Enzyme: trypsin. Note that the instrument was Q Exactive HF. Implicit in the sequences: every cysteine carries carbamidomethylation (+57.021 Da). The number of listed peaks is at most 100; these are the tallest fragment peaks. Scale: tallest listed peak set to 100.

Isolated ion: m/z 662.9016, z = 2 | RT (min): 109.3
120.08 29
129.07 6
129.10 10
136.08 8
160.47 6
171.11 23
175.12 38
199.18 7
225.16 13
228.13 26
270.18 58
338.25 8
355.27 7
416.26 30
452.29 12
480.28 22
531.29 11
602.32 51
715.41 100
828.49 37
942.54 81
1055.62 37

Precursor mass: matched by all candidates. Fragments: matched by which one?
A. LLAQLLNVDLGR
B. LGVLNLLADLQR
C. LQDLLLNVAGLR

Choice B (LGVLNLLADLQR). The matched b and y ions number 1 for A, 10 for B and 2 for C.

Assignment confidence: 99%
Fragment annotation:
  171.11 b2
  175.12 y1
  228.13 internal LN
  270.18 b3
  416.26 y3
  480.28 b5-NH3
  531.29 y4
  602.32 y5
  715.41 y6
  828.49 y7
  942.54 y8
  1055.62 y9